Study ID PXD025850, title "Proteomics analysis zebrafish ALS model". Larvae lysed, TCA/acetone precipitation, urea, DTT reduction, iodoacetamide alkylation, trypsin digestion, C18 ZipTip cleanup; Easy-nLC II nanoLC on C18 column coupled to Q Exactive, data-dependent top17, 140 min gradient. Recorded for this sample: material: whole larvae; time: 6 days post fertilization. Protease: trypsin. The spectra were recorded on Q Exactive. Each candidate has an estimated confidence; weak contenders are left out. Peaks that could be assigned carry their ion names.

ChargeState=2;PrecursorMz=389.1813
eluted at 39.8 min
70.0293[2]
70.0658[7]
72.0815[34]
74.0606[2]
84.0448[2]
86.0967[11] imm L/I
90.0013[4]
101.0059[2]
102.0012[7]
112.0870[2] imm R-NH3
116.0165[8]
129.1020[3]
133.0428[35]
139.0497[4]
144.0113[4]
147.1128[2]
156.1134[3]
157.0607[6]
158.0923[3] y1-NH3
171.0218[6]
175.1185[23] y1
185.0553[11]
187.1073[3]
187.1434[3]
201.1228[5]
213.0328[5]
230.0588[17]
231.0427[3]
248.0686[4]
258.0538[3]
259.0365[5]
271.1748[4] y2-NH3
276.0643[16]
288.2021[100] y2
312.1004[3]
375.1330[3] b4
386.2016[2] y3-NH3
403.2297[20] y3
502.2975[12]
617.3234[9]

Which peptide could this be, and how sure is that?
{"[+42.0106]-MSGGDLR": "90%"}

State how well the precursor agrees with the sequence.
By calculation the m/z is 389.1816, which means an error of -0.8 ppm.

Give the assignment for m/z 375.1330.
m/z 375.1330 = b4; the first 4 residues (MSGG), charge 1+.